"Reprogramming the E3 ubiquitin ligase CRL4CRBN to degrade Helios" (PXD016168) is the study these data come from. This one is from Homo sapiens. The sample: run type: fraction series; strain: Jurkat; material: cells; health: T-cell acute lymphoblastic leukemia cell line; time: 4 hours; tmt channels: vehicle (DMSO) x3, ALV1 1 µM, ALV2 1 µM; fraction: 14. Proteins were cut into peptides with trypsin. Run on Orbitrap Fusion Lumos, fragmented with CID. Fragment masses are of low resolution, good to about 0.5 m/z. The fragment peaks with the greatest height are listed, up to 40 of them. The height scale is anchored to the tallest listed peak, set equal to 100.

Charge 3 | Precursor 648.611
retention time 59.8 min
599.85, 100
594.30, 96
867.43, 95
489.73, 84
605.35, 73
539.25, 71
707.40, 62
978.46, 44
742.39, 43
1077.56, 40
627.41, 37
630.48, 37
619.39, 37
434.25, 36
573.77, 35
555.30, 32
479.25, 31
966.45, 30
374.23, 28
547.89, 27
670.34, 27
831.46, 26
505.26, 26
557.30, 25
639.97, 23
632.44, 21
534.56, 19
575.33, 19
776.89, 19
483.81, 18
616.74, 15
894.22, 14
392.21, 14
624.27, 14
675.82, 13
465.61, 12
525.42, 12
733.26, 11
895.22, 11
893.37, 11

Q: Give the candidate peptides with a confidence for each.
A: (+229.16)-DMEPEM(+15.99)VC(+57.02)IDSC(+57.02)GR (confident)

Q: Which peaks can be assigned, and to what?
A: [(374.23, "y3-H2O+"), (392.21, "y3+"), (434.25, "y7++"), (479.25, "y4+"), (483.81, "y8++"), (539.25, "b7++"), (557.30, "y9++"), (594.30, "y5+"), (605.35, "b3+"), (619.39, "b8++"), (670.34, "y11++"), (675.82, "b9++"), (707.40, "y6+"), (733.26, "b10++"), (776.89, "b11++"), (831.46, "b5+"), (867.43, "y7+"), (966.45, "y8+"), (978.46, "b6+"), (1077.56, "b7+")]

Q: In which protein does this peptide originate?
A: Exosome complex component RRP40 (EXOSC3, Q9NQT5), residues 173 to 186.